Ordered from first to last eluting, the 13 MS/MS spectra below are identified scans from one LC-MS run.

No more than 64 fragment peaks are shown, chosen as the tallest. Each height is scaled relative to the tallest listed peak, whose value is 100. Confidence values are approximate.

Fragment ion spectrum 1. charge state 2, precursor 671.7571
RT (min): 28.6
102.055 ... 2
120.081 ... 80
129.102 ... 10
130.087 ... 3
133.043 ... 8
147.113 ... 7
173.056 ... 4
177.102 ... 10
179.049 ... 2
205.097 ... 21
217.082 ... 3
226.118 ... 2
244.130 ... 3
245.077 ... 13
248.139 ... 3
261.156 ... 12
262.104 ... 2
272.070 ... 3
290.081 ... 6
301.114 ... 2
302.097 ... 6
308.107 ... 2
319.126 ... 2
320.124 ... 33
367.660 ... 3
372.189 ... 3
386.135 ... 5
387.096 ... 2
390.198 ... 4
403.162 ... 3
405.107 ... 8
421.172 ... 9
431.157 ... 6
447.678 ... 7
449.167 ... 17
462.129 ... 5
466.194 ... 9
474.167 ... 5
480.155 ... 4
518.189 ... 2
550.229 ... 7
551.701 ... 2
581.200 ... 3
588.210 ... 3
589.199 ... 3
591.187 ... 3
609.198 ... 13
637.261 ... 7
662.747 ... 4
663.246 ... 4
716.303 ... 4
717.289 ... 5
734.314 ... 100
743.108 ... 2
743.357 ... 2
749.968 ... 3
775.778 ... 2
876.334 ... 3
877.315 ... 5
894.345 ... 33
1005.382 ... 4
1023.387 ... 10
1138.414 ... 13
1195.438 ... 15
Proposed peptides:
#1 FGDEC[+57.0215]PSC[+57.0215]ENK | 0.99
Precursor mass error: +2.3 ppm; Intensity explained: 91%
Peak annotations: immonium E = 102.06; immonium F = 120.08; y1-H2O = 129.10; y1-NH3 = 130.09; immonium C(cam) = 133.04; y1 = 147.11; int(GD) = 173.06; a2 = 177.10; b2 = 205.10; int(DE-CO) = 217.08; y2-NH3 = 244.13; int(DE) = 245.08; y2 = 261.16; int(EC[+57.0215]-H2O) = 272.07; int(EC[+57.0215]) = 290.08; int(GDE) = 302.10; b3 = 320.12; y6^2 = 367.66; y3-H2O = 372.19; int(DEC[+57.0215]-H2O) = 387.10; y3 = 390.20; int(DEC[+57.0215]) = 405.11; a4 = 421.17; b4-H2O = 431.16; y7^2 = 447.68; b4 = 449.17; int(GDEC[+57.0215]) = 462.13; int(EC[+57.0215]PS) = 474.17; y4 = 550.23; a5 = 581.20; int(PSC[+57.0215]EN) = 588.21; b5-H2O = 591.19; b5 = 609.20; y5 = 637.26; precursor-H2O^2 = 662.75; precursor-NH3^2 = 663.25; y6-H2O = 716.30; y6-NH3 = 717.29; y6 = 734.31; y7-H2O = 876.33; y7-NH3 = 877.32; y7 = 894.35; y8-H2O = 1005.38; y8 = 1023.39; y9 = 1138.41; y10 = 1195.44

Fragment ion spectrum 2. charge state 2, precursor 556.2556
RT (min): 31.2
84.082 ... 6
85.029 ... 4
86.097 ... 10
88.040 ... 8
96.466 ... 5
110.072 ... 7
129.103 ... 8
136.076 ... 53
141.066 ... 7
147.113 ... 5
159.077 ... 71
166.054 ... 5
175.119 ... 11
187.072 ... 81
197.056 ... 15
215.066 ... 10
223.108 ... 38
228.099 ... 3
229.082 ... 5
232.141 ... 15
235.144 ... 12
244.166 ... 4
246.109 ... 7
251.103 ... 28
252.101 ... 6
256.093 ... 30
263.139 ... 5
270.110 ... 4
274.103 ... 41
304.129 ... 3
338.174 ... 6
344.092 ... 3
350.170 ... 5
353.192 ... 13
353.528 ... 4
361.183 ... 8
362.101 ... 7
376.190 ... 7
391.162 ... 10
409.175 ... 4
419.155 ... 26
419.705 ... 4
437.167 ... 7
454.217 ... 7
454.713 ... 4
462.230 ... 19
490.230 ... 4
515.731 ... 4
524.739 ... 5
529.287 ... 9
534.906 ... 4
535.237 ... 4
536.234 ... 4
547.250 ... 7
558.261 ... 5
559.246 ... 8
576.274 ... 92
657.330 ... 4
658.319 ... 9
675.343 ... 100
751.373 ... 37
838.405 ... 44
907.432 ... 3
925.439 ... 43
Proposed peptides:
#1 DASYVNTEGR | 0.99
Precursor mass error: +2.2 ppm; Intensity explained: 79%; Species: Pristionchus pacificus
Peak annotations: a1 = 88.04; immonium Y = 136.08; a2 = 159.08; y1 = 175.12; b2 = 187.07; int(SY-CO) = 223.11; y2 = 232.14; int(YV-CO) = 235.14; a3 = 246.11; int(SY) = 251.10; b3-H2O = 256.09; int(YV) = 263.14; b3 = 274.10; y6^2 = 338.17; int(SYV) = 350.17; y3 = 361.18; a4 = 409.18; b4-H2O = 419.16; y7^2 = 419.71; b4 = 437.17; y8-H2O^2 = 454.22; y8-NH3^2 = 454.71; y4 = 462.23; y9-NH3^2 = 490.23; b5 = 536.23; precursor-H2O^2 = 547.25; y5-H2O = 558.26; y5-NH3 = 559.25; y5 = 576.27; y6-H2O = 657.33; y6-NH3 = 658.32; y6 = 675.34; y7 = 838.41; y8-H2O = 907.43; y8 = 925.44

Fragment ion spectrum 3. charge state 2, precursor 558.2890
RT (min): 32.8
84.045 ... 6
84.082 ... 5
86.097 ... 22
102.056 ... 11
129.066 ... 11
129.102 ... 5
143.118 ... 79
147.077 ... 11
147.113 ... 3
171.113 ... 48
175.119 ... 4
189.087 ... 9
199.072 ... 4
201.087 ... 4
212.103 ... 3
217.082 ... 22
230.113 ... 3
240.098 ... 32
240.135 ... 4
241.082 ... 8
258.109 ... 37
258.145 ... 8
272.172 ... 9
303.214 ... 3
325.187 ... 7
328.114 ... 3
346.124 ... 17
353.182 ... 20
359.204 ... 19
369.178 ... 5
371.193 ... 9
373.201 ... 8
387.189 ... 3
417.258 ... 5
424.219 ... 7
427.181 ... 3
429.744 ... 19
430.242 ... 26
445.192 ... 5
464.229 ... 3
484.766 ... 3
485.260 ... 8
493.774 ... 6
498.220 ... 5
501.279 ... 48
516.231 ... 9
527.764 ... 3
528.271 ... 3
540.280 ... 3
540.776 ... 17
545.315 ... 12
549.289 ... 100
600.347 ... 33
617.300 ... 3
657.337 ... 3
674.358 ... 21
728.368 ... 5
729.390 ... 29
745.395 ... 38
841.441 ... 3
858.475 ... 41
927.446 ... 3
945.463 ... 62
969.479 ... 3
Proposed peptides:
#1 AVSEEVAASPR | 0.99
Precursor mass error: +1.4 ppm; Intensity explained: 61%
Peak annotations: immonium E-H2O = 84.05; immonium E = 102.06; a2 = 143.12; b2 = 171.11; y1 = 175.12; int(SE-CO) = 189.09; int(SE-H2O) = 199.07; int(AAS-H2O) = 212.10; int(SE) = 217.08; int(AAS) = 230.11; b3-H2O = 240.14; b3 = 258.15; y2 = 272.17; int(SEE-H2O) = 328.11; int(SEE) = 346.12; y3 = 359.20; b4-H2O = 369.18; int(EVAA) = 371.19; b4 = 387.19; y4 = 430.24; int(VSEE) = 445.19; y9-H2O^2 = 464.23; b5-H2O = 498.22; y5 = 501.28; b5 = 516.23; precursor-H2O^2 = 549.29; y6 = 600.35; y7 = 729.39; y9-H2O = 927.45; y9 = 945.46

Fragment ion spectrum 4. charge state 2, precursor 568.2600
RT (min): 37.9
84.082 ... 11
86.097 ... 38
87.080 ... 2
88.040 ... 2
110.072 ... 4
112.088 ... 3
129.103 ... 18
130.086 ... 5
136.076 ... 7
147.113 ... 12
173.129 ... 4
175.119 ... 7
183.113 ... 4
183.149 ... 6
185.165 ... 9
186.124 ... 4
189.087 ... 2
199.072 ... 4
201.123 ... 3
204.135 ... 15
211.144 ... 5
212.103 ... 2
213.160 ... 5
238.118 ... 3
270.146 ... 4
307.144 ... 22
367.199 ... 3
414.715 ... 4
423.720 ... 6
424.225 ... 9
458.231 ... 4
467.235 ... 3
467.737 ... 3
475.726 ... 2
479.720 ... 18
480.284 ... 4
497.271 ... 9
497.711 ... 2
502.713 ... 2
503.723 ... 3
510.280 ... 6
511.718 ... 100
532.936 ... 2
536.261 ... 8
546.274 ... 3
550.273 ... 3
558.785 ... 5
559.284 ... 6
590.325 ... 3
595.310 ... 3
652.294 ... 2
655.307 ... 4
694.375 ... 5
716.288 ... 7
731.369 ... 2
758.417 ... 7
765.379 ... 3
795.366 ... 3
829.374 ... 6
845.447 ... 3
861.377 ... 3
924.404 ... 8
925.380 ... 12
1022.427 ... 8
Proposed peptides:
#1 IPGGM[+15.9949]IEDC[+57.0215]K | 0.90
Precursor mass error: +0.5 ppm; Intensity explained: 58%; Species: Pristionchus pacificus
Peak annotations: immonium K-NH3 = 84.08; immonium L/I = 86.10; immonium D = 88.04; y1-H2O = 129.10; y1-NH3 = 130.09; y1 = 147.11; a2 = 183.15; b2 = 211.14; int(PGG) = 212.10; y2 = 307.14; y9-CH4SO^2 = 479.72; y9-H2O^2 = 502.71; y9^2 = 511.72; precursor-CH4SO^2 = 536.26; b8-CH4SO = 765.38; b8 = 829.37; y8-CH4SO = 861.38; y8 = 925.38; y9 = 1022.43

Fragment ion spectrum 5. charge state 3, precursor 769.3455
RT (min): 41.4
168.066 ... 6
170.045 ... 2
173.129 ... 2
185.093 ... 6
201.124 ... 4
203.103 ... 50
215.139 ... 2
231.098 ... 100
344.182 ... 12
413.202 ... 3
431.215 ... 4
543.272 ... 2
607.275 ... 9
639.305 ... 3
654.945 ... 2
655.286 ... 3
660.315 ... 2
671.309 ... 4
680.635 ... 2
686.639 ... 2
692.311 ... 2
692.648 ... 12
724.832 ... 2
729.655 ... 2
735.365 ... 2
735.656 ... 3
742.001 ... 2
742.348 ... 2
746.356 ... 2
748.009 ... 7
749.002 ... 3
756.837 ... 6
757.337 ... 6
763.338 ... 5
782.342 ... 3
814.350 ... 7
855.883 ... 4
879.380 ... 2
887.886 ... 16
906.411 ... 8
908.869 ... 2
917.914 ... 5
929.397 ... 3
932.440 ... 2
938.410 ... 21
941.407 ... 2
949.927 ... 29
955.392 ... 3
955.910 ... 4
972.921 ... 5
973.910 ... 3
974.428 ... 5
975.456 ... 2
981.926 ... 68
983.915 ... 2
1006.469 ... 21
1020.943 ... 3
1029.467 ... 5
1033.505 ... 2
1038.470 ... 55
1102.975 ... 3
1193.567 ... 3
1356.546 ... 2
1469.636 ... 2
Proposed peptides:
#1 TEISTFDEESRM[+15.9949]EKPSM[+15.9949]EK | 0.99
Precursor mass error: +2.5 ppm; Intensity explained: 84%
Peak annotations: int(IS-CO) = 173.13; int(PS) = 185.09; int(IS) = 201.12; a2 = 203.10; b2 = 231.10; b3 = 344.18; b4-H2O = 413.20; b4 = 431.22; y5 = 607.28; y11-CH4SO^2 = 660.32; y11^2 = 692.31; y17^3 = 692.65; y6 = 735.37; precursor-CH4SO^3 = 748.01; y12^2 = 756.84; y12^2 isotope = 757.34; precursor-H2O^3 = 763.34; y13^2 = 814.35; y14-CH4SO^2 = 855.88; y14-NH3^2 = 879.38; y14^2 = 887.89; y15-CH4SO^2 = 906.41; y15-H2O^2 = 929.40; y15^2 = 938.41; y16-CH4SO^2 = 949.93; y16-H2O^2 = 972.92; y16^2 = 981.93; y17-CH4SO^2 = 1006.47; y17-H2O^2 = 1029.47; y17^2 = 1038.47

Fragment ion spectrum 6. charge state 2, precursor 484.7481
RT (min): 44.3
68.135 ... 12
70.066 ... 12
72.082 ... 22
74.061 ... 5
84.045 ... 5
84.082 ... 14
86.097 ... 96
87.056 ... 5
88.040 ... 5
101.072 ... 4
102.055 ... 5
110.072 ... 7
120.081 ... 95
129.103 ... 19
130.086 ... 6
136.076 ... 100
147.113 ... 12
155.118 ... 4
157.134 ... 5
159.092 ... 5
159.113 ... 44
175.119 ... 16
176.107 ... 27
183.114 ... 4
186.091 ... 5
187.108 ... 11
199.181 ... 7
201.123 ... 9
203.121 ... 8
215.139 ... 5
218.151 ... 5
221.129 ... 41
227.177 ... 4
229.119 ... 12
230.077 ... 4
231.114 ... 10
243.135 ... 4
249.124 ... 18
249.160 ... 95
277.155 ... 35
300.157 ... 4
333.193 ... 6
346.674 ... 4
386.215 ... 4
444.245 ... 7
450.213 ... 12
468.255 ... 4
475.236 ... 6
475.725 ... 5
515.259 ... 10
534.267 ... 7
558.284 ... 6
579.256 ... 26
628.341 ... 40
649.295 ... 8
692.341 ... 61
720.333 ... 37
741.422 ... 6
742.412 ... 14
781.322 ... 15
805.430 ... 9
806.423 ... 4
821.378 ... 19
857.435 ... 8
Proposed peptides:
#1 YLLEQM[+15.9949]R | 0.99
Precursor mass error: +2.0 ppm; Intensity explained: 49%
Peak annotations: immonium E-H2O = 84.05; immonium L/I = 86.10; immonium Q = 101.07; immonium E = 102.06; immonium Y = 136.08; y1 = 175.12; int(LL-CO) = 199.18; int(LE-CO) = 215.14; int(LL) = 227.18; int(LE) = 243.14; a2 = 249.16; b2 = 277.16; y5^2 = 346.67; y3-CH4SO = 386.22; y3 = 450.21; y4-CH4SO = 515.26; y4 = 579.26; y5-CH4SO = 628.34; y5 = 692.34; y6-CH4SO = 741.42; y6 = 805.43

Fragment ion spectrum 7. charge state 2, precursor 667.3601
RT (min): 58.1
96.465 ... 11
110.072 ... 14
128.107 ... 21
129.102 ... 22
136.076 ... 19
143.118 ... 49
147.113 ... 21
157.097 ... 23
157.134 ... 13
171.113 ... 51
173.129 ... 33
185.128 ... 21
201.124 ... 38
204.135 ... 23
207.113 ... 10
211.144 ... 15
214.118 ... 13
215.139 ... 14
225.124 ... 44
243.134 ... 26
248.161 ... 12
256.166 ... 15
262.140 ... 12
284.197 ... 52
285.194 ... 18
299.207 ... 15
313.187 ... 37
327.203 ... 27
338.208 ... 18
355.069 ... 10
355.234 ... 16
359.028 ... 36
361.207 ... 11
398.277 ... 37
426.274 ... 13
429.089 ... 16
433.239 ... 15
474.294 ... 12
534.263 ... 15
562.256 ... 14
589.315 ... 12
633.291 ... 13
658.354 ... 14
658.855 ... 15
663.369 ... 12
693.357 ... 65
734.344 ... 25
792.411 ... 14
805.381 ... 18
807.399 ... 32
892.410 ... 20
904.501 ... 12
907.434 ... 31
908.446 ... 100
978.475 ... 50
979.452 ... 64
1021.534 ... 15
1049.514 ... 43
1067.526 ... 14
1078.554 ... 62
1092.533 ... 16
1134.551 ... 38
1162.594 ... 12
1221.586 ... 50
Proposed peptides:
#1 VGVGITNPYGQTK | 0.99
Precursor mass error: +1.4 ppm; Intensity explained: 36%; Species: Pristionchus pacificus
Peak annotations: a2 = 129.10; immonium Y = 136.08; y1 = 147.11; b2 = 157.10; int(GVG) = 214.12; y2 = 248.16; b3 = 256.17; a4 = 285.19; b4 = 313.19; int(GVGI) = 327.20; a5 = 398.28; b5 = 426.27; y4 = 433.24; y11^2 = 589.32; precursor-H2O^2 = 658.35; precursor-H2O^2 isotope = 658.86; y6 = 693.36; y7 = 807.40; y8 = 908.45; y9 = 1021.53; y10 = 1078.55

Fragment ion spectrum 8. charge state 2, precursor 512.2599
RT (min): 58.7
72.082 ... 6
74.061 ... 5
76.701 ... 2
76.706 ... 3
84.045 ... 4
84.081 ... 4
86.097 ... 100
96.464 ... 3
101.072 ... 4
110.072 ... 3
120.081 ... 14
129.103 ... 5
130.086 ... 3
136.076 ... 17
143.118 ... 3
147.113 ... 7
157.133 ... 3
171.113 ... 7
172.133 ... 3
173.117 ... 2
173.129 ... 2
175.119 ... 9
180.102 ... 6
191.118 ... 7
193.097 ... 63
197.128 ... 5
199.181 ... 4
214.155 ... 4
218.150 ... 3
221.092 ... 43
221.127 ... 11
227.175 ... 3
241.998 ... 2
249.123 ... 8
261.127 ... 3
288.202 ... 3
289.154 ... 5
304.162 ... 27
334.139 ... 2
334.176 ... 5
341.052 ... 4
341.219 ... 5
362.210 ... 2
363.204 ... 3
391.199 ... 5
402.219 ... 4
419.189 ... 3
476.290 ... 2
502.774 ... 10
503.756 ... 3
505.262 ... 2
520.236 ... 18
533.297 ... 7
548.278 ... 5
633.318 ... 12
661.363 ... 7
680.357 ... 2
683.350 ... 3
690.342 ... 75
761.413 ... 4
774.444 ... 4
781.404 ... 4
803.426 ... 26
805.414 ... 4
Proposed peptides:
#1 GYLGLTDER | 0.99
Precursor mass error: +1.9 ppm; Intensity explained: 68%; Species: Pristionchus pacificus
Peak annotations: immonium T = 74.06; immonium E-H2O = 84.05; immonium L/I = 86.10; immonium Y = 136.08; int(LG-CO) = 143.12; int(LG) = 171.11; y1 = 175.12; a2 = 193.10; b2 = 221.09; y2 = 304.16; b3 = 334.18; a4 = 363.20; b4 = 391.20; y7^2 = 402.22; y3 = 419.19; y4 = 520.24; y5 = 633.32; y6 = 690.34; y7 = 803.43
Further peaks fit a co-eluting peptide: QLTFSEVAK, charge 2, m/z 511.78; its peaks: y1 = 147.11; y2 = 218.15; y5 = 533.30; y6 = 680.36; y7 = 781.40; b7 = 805.41

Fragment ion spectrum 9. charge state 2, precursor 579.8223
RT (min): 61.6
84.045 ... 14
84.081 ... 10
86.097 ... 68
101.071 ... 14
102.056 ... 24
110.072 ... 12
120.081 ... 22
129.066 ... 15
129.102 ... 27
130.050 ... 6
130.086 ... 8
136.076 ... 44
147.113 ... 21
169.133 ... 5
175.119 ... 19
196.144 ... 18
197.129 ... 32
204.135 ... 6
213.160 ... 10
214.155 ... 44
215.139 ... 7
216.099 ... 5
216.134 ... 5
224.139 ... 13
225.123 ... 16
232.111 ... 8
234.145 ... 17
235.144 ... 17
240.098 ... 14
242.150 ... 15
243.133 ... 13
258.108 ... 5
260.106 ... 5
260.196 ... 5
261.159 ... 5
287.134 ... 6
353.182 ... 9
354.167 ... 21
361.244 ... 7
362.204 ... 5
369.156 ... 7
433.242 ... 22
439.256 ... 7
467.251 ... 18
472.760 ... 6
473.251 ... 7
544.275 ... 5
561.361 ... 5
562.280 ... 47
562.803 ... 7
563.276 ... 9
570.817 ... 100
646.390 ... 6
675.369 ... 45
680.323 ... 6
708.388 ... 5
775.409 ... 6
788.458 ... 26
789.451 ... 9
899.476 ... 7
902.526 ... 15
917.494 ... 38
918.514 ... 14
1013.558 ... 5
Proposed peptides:
#1 QIELLEAQSK | 0.99
Precursor mass error: +0.7 ppm; Intensity explained: 65%; Species: Pristionchus pacificus
Peak annotations: immonium E-H2O = 84.05; immonium K-NH3 = 84.08; immonium L/I = 86.10; a1 = 101.07; immonium E = 102.06; y1-H2O = 129.10; y1-NH3 = 130.09; y1 = 147.11; a2 = 214.16; int(IE-CO) = 215.14; int(QS) = 216.10; y2-H2O = 216.13; b2-H2O = 224.14; b2-NH3 = 225.12; y2 = 234.15; b2 = 242.15; int(IE) = 243.13; int(AQS) = 287.13; b3-H2O = 353.18; b3-NH3 = 354.17; y3 = 362.20; y4 = 433.24; b4-NH3 = 467.25; y5-H2O = 544.28; y5 = 562.28; precursor-H2O^2 = 570.82; y6 = 675.37; b6-H2O = 708.39; y7 = 788.46; y8-H2O = 899.48; y8 = 917.49; y9-NH3 = 1013.56

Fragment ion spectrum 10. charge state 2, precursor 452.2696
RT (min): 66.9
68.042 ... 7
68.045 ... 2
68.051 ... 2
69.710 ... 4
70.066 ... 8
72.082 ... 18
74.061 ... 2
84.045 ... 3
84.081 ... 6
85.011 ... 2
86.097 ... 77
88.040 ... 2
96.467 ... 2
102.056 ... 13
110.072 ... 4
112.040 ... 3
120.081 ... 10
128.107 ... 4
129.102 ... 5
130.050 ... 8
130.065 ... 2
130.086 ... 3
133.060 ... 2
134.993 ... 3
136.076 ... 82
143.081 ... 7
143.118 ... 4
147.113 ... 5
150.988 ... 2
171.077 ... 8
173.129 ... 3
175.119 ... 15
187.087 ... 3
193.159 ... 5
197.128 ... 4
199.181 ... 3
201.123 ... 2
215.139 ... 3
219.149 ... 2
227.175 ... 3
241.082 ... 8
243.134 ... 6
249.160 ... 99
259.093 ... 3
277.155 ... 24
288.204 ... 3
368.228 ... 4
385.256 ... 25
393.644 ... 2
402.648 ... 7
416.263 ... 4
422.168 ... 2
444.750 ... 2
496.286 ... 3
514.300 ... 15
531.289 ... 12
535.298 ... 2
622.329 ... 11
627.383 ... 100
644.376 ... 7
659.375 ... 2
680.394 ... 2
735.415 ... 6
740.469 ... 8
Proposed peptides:
#1 YILEPIR | 0.99
Precursor mass error: +2.3 ppm; Intensity explained: 70%; Species: Pristionchus pacificus
Peak annotations: immonium P = 70.07; immonium E-H2O = 84.05; immonium L/I = 86.10; immonium E = 102.06; immonium Y = 136.08; y1 = 175.12; int(IL-CO) = 199.18; int(LE-CO) = 215.14; int(IL) = 227.18; int(LE) = 243.13; a2 = 249.16; b2 = 277.16; y2 = 288.20; y3-NH3 = 368.23; y3 = 385.26; y4-H2O = 496.29; y4 = 514.30; y5 = 627.38; y6 = 740.47

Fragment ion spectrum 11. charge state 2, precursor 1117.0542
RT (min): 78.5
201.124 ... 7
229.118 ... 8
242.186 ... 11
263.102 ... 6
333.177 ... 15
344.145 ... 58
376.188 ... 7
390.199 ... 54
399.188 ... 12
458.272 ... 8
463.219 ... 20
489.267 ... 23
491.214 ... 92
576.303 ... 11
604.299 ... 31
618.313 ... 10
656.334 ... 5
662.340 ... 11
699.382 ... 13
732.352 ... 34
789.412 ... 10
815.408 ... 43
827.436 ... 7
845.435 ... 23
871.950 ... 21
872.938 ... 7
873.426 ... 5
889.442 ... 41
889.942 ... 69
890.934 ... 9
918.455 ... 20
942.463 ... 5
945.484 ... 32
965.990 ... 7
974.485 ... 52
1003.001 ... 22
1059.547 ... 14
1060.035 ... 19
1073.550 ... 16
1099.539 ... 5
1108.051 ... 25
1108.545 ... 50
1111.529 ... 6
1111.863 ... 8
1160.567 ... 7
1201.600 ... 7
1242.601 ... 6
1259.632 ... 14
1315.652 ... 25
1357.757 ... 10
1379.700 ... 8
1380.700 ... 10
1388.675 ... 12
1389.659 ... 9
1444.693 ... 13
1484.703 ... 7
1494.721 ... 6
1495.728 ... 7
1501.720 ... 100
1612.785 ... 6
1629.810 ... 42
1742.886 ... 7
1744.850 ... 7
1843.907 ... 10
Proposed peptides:
#1 DIDFIKGENQVEINEVGGEK | 0.99
Precursor mass error: +1.3 ppm; Intensity explained: 79%; Species: Pristionchus pacificus
Peak annotations: a2 = 201.12; b2 = 229.12; int(IK) = 242.19; int(DF) = 263.10; y3 = 333.18; b3 = 344.15; int(IDF) = 376.19; y4 = 390.20; a4 = 463.22; y5 = 489.27; b4 = 491.21; a5 = 576.30; b5 = 604.30; y6 = 618.31; y7 = 732.35; b7 = 789.41; y15^2 = 815.41; y8-H2O = 827.44; y8 = 845.44; y16^2 = 871.95; b15^2 = 872.94; b8 = 918.46; b17-NH3^2 = 942.46; y17^2 = 945.48; y9 = 974.49; y18^2 = 1003.00; y19^2 = 1059.55; y10 = 1073.55; precursor-H2O^2 = 1108.05; precursor-NH3^2 = 1108.55; b10 = 1160.57; y11 = 1201.60; b11-NH3 = 1242.60; b11 = 1259.63; y12 = 1315.65; b12 = 1388.68; y13 = 1444.69; b13-NH3 = 1484.70; y14 = 1501.72; y15-NH3 = 1612.79; y15 = 1629.81; y16 = 1742.89; b15 = 1744.85; b16 = 1843.91

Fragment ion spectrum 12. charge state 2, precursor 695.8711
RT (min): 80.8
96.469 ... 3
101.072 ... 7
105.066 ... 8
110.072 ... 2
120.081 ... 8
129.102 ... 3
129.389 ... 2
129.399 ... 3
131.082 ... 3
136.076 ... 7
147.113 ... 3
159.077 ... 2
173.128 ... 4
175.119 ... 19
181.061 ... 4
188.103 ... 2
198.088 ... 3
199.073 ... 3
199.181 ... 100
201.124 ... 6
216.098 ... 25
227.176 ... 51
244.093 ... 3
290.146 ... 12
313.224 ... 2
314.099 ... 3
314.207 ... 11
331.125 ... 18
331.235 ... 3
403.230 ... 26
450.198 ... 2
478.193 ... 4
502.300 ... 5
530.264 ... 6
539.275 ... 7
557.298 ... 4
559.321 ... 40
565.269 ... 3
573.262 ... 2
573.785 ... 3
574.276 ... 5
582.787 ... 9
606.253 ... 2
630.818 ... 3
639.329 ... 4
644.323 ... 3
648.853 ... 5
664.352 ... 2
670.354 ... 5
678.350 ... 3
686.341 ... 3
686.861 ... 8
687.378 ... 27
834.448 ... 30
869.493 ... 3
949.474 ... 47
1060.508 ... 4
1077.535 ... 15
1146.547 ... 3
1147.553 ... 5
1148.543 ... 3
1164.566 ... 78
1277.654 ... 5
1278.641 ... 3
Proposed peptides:
#1 LLSQDFQGVLDR | 0.99
Precursor mass error: +1.7 ppm; Intensity explained: 87%; Species: Pristionchus pacificus
Peak annotations: immonium Q = 101.07; immonium F = 120.08; int(LS-CO) = 173.13; y1 = 175.12; int(SQ-CO) = 188.10; int(SQ-H2O) = 198.09; a2 = 199.18; int(LS) = 201.12; int(SQ) = 216.10; b2 = 227.18; int(QD) = 244.09; y2 = 290.15; b3 = 314.21; int(SQD) = 331.13; y3 = 403.23; int(SQDF) = 478.19; y4 = 502.30; y9-H2O^2 = 530.26; y9^2 = 539.28; b5 = 557.30; y5 = 559.32; y10-H2O^2 = 573.79; y10-NH3^2 = 574.28; y10^2 = 582.79; y11-NH3^2 = 630.82; y11^2 = 639.33; y6-NH3 = 670.35; precursor-H2O^2 = 686.86; y6 = 687.38; y7 = 834.45; y8 = 949.47; y9-NH3 = 1060.51; y9 = 1077.54; y10-H2O = 1146.55; y10 = 1164.57; y11 = 1277.65

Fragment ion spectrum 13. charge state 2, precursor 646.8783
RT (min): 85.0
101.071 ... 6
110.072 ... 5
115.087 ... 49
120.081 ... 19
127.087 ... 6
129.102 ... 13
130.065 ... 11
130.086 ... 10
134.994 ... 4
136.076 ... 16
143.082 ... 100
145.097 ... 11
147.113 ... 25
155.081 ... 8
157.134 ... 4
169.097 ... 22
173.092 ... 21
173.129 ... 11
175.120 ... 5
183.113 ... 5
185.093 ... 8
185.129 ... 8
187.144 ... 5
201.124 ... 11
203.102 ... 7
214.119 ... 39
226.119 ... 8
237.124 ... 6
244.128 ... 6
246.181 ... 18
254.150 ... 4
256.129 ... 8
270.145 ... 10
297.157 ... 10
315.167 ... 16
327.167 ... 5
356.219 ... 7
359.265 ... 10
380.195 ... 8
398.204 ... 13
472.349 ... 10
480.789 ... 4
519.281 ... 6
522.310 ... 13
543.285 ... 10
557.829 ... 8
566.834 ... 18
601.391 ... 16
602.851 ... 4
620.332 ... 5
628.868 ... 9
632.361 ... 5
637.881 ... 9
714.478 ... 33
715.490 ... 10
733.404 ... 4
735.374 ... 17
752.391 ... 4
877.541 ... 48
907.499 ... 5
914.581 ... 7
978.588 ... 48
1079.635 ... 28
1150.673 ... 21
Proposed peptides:
#1 AAATTYIELIVK | 0.99
Precursor mass error: +2.5 ppm; Intensity explained: 70%; Species: Pristionchus pacificus
Peak annotations: a2 = 115.09; y1-H2O = 129.10; y1-NH3 = 130.09; immonium Y = 136.08; b2 = 143.08; int(AT-CO) = 145.10; y1 = 147.11; int(AT-H2O) = 155.08; int(AT) = 173.09; int(TT-H2O) = 185.09; int(TT) = 203.10; b3 = 214.12; int(AAT-H2O) = 226.12; int(AAT) = 244.13; y2 = 246.18; b4-H2O = 297.16; b4 = 315.17; int(IEL) = 356.22; y3 = 359.27; b5-H2O = 398.20; y4 = 472.35; y8-H2O^2 = 480.79; int(YIEL) = 519.28; y10-H2O^2 = 566.83; y5 = 601.39; y11-NH3^2 = 602.85; y6 = 714.48; y7 = 877.54; y8 = 978.59; y9 = 1079.64; y10 = 1150.67

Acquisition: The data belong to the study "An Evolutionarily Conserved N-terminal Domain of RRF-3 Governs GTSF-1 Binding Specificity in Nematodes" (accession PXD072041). The study's record names Caenorhabditis briggsae and Pristionchus pacificus. Gravid adult lysate immunoprecipitation; short SDS-PAGE run, in-gel trypsin digestion, StageTip desalting; nano-LC C18 94 min gradient on Q Exactive Plus, top 10 data-dependent acquisition, label-free quantification with MaxQuant. Experimental condition: material: whole animals (gravid adults); genotype: wild type; treatment: IgG control (rabbit IgG); time: adult; extract: immunoprecipitation. The proteins were cleaved with trypsin. Note that the data were acquired on Q Exactive Plus with HCD fragmentation.